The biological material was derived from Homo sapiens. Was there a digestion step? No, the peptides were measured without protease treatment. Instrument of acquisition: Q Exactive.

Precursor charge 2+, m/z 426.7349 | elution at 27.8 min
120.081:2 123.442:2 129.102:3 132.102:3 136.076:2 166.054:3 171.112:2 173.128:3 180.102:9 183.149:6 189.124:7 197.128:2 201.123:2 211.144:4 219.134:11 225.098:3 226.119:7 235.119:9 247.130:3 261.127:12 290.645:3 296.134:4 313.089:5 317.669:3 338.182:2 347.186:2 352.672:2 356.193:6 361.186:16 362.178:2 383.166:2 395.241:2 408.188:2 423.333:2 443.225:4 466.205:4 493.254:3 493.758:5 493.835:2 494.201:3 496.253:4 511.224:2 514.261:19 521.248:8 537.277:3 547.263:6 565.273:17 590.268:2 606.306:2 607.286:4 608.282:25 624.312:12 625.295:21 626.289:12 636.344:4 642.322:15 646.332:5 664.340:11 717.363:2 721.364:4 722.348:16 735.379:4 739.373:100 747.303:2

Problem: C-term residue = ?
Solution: It is leucine or isoleucine (L/I).

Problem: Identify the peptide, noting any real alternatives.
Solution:
* LPQASHSL 99%

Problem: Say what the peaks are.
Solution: y1 = 132.102 | a2 = 183.149 | y2-H2O = 201.123 | b2 = 211.144 | y2 = 219.134 | internal-SH = 225.098 | internal-PQ = 226.119 | internal-ASH = 296.134 | b6²⁺ = 317.669 | y3-H2O = 338.182 | b7-NH3²⁺ = 352.672 | y3 = 356.193 | b7²⁺ = 361.186 | internal-ASHS = 383.166 | y4 = 443.225 | y5-H2O = 496.253 | y5 = 514.261 | internal-PQASH = 521.248 | internal-PQASHS = 608.282 | y6-H2O = 624.312 | y6-NH3 = 625.295 | y6 = 642.322 | b7 = 721.364 | y7-NH3 = 722.348 | y7 = 739.373

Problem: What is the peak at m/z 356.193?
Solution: The peak at m/z 356.193 comes from y3, that is, the last 3 residues (HSL), charge 1+.

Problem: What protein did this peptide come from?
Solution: Mitogen-activated protein kinase kinase kinase 4 (MAP3K4, Q9Y6R4), residues 715 to 722.

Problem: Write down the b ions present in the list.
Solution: b2, b6 and b7.

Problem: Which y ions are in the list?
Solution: y1, y2, y3, y4, y5, y6 and y7.